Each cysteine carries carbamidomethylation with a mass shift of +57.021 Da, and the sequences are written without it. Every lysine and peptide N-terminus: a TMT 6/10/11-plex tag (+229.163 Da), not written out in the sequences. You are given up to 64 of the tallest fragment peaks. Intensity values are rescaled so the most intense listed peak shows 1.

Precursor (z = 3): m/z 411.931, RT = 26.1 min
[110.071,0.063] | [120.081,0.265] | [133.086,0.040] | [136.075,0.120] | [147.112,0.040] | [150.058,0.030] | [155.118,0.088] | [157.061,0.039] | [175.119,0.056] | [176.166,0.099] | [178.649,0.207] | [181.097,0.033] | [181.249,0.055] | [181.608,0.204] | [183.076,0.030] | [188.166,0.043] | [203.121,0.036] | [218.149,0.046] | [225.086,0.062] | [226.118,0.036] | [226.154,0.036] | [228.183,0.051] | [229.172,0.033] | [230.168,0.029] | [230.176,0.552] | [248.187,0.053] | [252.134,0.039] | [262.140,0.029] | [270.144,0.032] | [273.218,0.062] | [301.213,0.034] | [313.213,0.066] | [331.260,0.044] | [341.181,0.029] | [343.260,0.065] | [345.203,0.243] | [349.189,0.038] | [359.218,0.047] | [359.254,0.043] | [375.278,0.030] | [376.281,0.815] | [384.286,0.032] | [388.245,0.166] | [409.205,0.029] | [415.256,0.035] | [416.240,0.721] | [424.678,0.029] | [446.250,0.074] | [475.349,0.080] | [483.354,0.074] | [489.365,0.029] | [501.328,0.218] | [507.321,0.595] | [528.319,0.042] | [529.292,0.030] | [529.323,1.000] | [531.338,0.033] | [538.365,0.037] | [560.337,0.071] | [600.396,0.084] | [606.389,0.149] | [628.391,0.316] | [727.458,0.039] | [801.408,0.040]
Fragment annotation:
  345.203 b1+
  359.254 y1-NH3+
  376.281 y1+
  388.245 a2+
  416.240 b2+
  501.328 a3+
  507.321 y2+
  529.323 b3+
  600.396 a4+
  606.389 y3+
  628.391 b4+
  727.458 b5+
Peptide call: DALVVMK, probability 0.98
Chemical formula: C50[13C]8H102N10[15N]2O14S; Explained intensity: 56%; Protein match: Acetyl-coenzyme A carboxylase carboxyl transferase subunit beta (accD, P0A9Q6); Protein positions: 106-112; Protein's organism: Escherichia coli; Neutral mass: 1232.771 Da

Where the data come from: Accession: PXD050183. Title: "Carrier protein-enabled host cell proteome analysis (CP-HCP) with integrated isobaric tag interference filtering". This one is from Escherichia coli. Sample conditions: strain: DH5-alpha; material: cell lysate digest; medium: LB broth. Enzymatic digestion was performed using trypsin. How were the spectra acquired? On Orbitrap Fusion, using HCD.